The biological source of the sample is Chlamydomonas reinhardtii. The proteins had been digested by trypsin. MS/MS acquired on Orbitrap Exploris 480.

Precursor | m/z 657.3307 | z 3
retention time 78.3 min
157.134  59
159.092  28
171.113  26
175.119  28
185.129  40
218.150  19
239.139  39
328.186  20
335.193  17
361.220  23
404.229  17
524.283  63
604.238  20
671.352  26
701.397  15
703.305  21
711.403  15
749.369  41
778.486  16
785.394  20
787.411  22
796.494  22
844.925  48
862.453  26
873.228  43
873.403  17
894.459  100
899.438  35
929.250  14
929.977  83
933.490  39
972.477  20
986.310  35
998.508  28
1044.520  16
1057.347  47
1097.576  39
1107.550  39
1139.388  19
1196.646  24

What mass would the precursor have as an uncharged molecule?
1968.970 Da, found by subtracting 1.00728 from the m/z and multiplying the difference by 3.

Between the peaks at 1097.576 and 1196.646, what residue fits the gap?
Delta = 99.070; match: valine (V) (residue mass 99.068).

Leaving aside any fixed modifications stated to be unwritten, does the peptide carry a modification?
No, none to report.

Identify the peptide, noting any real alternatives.
GLDSTYHVVVNNFYVSR
Reliability: near certain

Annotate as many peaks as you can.
- y4, 524.283
- y9, 1097.576
- y7, 899.438
- y1, 175.119
- y8, 998.508
- b2, 171.113
- y5, 671.352
- y10, 1196.646
- y3, 361.220
- b9, 972.477
- y6, 785.394

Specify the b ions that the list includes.
b2 and b9.

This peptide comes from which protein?
ATP synthase subunit b, chloroplastic (atpF, Q8HTL5), residues 155 to 171.

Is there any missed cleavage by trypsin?
Zero.

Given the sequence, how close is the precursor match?
Calculation gives m/z 657.3304, hence an error of +0.5 ppm.